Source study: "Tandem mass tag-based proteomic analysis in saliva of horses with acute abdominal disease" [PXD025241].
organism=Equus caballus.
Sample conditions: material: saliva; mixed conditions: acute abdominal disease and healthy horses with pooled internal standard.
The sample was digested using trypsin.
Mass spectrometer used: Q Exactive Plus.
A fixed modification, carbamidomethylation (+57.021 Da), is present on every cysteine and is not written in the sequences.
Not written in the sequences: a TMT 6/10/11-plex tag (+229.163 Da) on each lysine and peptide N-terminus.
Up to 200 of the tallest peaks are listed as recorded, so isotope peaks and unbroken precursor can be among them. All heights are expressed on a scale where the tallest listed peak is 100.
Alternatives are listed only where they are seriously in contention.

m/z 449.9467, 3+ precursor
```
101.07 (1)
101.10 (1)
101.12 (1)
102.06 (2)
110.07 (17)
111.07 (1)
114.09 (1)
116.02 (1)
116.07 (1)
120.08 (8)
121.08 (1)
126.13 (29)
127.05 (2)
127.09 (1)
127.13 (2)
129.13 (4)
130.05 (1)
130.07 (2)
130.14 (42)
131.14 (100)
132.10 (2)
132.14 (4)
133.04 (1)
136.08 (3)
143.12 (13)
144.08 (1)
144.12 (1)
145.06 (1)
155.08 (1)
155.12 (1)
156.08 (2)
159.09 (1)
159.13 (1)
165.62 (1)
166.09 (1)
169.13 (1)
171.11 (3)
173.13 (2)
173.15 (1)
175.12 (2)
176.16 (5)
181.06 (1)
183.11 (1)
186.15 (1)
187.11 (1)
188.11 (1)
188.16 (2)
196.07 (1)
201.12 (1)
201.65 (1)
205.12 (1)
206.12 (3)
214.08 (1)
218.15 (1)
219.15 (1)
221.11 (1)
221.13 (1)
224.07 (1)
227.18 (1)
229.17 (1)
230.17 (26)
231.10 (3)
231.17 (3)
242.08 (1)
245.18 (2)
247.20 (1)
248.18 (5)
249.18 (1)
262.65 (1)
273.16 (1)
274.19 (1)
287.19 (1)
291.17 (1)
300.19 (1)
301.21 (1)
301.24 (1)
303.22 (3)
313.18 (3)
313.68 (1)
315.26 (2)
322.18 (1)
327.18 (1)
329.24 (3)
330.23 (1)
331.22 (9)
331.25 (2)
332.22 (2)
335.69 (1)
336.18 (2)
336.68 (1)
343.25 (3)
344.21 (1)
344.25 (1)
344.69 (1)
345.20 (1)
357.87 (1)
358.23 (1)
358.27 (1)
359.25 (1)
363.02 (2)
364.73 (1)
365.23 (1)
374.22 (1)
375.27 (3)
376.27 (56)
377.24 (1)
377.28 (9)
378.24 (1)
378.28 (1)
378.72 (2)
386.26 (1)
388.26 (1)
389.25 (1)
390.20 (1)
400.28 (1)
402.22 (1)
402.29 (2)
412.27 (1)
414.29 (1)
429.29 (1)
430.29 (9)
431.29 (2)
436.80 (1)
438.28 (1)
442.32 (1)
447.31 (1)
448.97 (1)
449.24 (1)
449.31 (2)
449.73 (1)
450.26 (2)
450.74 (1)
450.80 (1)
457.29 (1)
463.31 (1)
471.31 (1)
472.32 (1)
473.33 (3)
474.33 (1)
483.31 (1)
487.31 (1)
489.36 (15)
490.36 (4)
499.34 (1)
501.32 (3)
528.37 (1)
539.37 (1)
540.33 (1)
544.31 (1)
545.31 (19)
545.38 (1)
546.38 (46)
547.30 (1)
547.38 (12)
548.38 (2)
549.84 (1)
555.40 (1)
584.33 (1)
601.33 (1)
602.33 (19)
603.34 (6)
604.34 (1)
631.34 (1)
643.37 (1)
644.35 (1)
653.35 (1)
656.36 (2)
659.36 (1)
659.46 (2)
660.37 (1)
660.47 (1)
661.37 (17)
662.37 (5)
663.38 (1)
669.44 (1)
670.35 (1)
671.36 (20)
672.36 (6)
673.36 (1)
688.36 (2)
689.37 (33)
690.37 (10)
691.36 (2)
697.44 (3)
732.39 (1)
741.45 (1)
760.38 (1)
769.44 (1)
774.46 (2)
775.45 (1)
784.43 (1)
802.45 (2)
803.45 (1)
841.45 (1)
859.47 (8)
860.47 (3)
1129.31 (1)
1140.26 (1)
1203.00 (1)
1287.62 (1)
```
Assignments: 376.27 -> y1 | 489.36 -> y2 | 245.18 -> y2++ | 546.38 -> y3 | 659.46 -> y4 | 330.23 -> y4++ | 331.22 -> b1 | 430.29 -> b2 | 545.31 -> b3 | 602.33 -> b4 | 689.37 -> b5 | 802.45 -> b6 | 859.47 -> b7 | 358.27 -> y1-H2O | 359.25 -> y1-NH3 | 528.37 -> y3-H2O | 412.27 -> b2-H2O | 584.33 -> b4-H2O | 671.36 -> b5-H2O | 784.43 -> b6-H2O | 303.22 -> a1 | 402.29 -> a2 | 661.37 -> a5 | 774.46 -> a6 | 127.05 -> internal GS-H2O | 143.12 -> internal LG-CO | 145.06 -> internal GS | 171.11 -> internal LG | 173.13 -> internal SL-CO | 183.11 -> internal SL-H2O | 201.12 -> internal SL | 230.17 -> intact tag | 126.13 -> reporter | 127.13 -> reporter | 129.13 -> reporter | 130.14 -> reporter | 131.14 -> reporter | 132.14 -> reporter iso1 | 144.12 -> internal LG-CO iso1 | 231.17 -> intact tag iso1 | 332.22 -> b1 iso1 | 377.28 -> y1 iso1 | 378.28 -> y1 iso2 | 431.29 -> b2 iso1 | 490.36 -> y2 iso1 | 547.38 -> y3 iso1 | 548.38 -> y3 iso2 | 603.34 -> b4 iso1 | 604.34 -> b4 iso2 | 660.47 -> y4 iso1 | 662.37 -> a5 iso1 | 663.38 -> a5 iso2 | 672.36 -> b5-H2O iso1 | 673.36 -> b5-H2O iso2 | 690.37 -> b5 iso1 | 803.45 -> b6 iso1 | 860.47 -> b7 iso1
Best candidate: TVDGSLGLK
ID confidence: 0.99
PTMs: only the fixed ones | Elemental formula: C54[13C]8H108N12[15N]2O18 | Mass error: +0.6 ppm | Matched intensity: 76% | Bond coverage: 8 of 8 | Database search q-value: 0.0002 | Neutral mass: 1346.818 Da | Termini: one end was not made by the enzyme